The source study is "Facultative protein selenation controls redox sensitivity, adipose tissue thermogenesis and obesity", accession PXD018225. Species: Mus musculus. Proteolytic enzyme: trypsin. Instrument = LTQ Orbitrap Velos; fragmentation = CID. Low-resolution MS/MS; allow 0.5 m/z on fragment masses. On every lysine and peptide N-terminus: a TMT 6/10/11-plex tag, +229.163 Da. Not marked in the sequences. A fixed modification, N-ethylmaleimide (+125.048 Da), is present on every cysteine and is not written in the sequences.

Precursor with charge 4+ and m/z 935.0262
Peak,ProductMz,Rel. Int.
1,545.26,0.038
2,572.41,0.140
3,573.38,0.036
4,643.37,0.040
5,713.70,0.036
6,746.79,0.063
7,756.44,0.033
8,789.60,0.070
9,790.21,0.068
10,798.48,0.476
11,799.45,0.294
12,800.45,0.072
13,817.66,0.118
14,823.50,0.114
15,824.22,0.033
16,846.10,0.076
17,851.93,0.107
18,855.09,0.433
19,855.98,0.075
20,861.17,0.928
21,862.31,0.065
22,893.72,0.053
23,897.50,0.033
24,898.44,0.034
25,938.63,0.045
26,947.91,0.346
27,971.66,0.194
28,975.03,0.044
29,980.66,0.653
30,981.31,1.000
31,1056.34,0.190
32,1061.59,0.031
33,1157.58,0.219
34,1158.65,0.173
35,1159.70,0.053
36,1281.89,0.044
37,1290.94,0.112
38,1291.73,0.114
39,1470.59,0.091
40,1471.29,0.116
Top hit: VTDLPSAVTADQESHKVETLPYVPEPVK
Estimated confidence: probable
PTMs: only the fixed ones | Formula: C160[13C]12H277N36[15N]3O52 | Calculated mass: 3736.0543 Da | Mass error: +5.7 ppm | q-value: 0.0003 | Organism: Mus musculus | Observed mass: 3736.076 Da | Residues whose order the peaks leave open: V1-D3, L4-A10, D11-E18, P21-Y22, P24-E25, P26-K28
Fragment ions: {"572.41": "y3", "798.48": "y5", "897.50": "y6", "1157.58": "y8", "851.93": "y18^3", "545.26": "b3", "789.60": "b18^3", "823.50": "b19^3", "1290.94": "b20^2", "861.17": "b20^3", "947.91": "b22^3", "1470.59": "b23^2", "980.66": "b23^3", "1056.34": "b25^3", "573.38": "y3 iso1", "799.45": "y5 iso1", "1158.65": "y8 iso1"}